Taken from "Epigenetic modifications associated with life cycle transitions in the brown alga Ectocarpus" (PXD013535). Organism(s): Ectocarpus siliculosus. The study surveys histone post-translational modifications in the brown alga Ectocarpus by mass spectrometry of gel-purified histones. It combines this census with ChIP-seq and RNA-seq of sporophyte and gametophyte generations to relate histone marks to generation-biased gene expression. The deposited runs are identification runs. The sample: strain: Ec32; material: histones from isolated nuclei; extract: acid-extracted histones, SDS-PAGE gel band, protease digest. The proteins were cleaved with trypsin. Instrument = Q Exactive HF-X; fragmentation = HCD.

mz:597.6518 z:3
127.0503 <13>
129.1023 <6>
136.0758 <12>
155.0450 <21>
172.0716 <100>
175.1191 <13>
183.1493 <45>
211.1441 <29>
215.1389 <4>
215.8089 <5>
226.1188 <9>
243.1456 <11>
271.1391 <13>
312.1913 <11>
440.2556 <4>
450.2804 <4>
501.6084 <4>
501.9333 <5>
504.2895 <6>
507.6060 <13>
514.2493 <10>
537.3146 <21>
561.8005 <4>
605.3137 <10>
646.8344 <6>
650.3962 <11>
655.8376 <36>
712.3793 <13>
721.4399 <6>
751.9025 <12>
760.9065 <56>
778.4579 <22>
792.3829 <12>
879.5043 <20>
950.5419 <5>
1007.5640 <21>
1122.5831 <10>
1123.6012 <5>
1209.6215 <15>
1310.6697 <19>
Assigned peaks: 155.0450 (b2-NH3); 172.0716 (b2); 175.1191 (y1); 183.1493 (int PL-CO); 211.1441 (int PL); 215.1389 (int LT); 243.1456 (a3); 271.1391 (b3); 312.1913 (int PLT); 440.2556 (y8++); 450.2804 (y3); 504.2895 (y10++); 507.6060 (y15+++); 514.2493 (int PLTSN[Deamidated]); 537.3146 (y4); 561.8005 (y11++); 605.3137 (y12++); 646.8344 (y13-H2O++); 650.3962 (y5); 655.8376 (y13++); 712.3793 (y14++); 721.4399 (y6); 751.9025 (y15-H2O++); 760.9065 (y15++); 778.4579 (y7); 879.5043 (y8); 950.5419 (y9); 1007.5640 (y10); 1122.5831 (y11); 1209.6215 (y12); 1310.6697 (y13)
Possible peptides:
1. GNVPLTSN[Deamidated]GATGAISFKR, very high, 99%
Modified residues: deamidation on N8
Formula: C77H127N23O26
Error: +0.7 ppm
Backbone bonds with an ion: 15 of 17
Organism: Ectocarpus siliculosus
Stretches of unproven order: G1-N2, F16-K17